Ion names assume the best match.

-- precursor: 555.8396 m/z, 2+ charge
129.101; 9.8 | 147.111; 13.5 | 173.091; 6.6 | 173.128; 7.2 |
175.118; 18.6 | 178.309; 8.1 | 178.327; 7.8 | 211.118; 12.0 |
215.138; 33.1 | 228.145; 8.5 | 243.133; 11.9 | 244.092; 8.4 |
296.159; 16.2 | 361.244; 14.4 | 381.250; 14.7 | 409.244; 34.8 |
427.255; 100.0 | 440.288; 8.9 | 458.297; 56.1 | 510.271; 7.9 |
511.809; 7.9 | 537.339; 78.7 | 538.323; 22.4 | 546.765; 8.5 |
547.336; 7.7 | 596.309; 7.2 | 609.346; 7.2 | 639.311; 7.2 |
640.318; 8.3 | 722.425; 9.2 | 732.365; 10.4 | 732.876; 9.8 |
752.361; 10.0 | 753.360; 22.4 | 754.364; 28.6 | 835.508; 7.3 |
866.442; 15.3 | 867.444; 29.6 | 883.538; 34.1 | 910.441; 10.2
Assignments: y1 +R at 175.118; y8 at 883.538; b2 +AR at 228.145; b6 at 609.346; b7 +I at 722.425; b8 +L at 835.508; y9-NH3^2 at 511.809; b2-NH3 at 211.118; p-NH3^2 at 547.336
Proposed peptide: ARGPVQILTR
Confidence: confident, 98%
PTMs: none
Elemental formula: C48H87N17O13
Calculated mass: 1109.6669 Da
Error: -2.0 ppm
Explained intensity: 15%
Observed mass: 1109.665 Da

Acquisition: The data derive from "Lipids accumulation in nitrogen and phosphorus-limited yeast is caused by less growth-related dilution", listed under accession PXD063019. Species listed for the study: Yarrowia lipolytica and Rhodotorula toruloides. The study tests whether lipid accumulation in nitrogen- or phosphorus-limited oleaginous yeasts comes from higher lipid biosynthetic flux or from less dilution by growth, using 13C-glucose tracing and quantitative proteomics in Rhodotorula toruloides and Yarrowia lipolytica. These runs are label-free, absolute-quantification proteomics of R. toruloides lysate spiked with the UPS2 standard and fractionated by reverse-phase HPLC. The sample: strain: IFO0880; material: cells; method: label-free data-dependent acquisition, Orbitrap Fusion Lumos. Protein digestion was performed with trypsin. Ion dissociation was performed by HCD.